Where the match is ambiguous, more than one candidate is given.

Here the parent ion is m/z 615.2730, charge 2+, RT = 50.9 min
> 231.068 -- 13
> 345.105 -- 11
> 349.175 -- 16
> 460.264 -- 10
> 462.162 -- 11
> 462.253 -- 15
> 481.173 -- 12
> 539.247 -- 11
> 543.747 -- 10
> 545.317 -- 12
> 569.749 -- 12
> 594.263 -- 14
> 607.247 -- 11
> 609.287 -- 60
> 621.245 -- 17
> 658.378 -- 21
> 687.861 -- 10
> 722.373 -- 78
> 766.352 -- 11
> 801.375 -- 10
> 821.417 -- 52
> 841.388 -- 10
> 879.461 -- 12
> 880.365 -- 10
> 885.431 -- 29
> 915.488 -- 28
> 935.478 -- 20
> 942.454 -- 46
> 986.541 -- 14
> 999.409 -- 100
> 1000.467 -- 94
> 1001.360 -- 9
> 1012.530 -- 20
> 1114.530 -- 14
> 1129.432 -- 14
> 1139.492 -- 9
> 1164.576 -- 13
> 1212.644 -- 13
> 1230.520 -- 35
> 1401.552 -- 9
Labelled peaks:
* 349.175 = y_3
* 462.253 = y_4
* 609.287 = y_5
* 722.373 = y_6
* 885.431 = y_7
* 942.454 = y_8
* 345.105 = b_4
* 621.245 = b_6
* 935.478 = y_9-64
Candidate: N(+0.98)DGGYLM(+15.99)IDSK - more likely than not
Observed mass: 1228.531 Da

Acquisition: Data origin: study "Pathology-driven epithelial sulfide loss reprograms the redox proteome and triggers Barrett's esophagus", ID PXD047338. The biological source of the sample is Homo sapiens. Biopsies lysed in HEN buffer with NBF-Cl; persulfidated proteins enriched (dimedone-based switch) or total proteome after methanol/chloroform precipitation; trypsin digestion, HLB desalting; nanoLC C18 gradient, timsTOF Pro 2 PASEF DDA; PEAKS Online. The sample: material: esophageal biopsy. enzyme=trypsin. Acquisition was done on timsTOF Pro 2.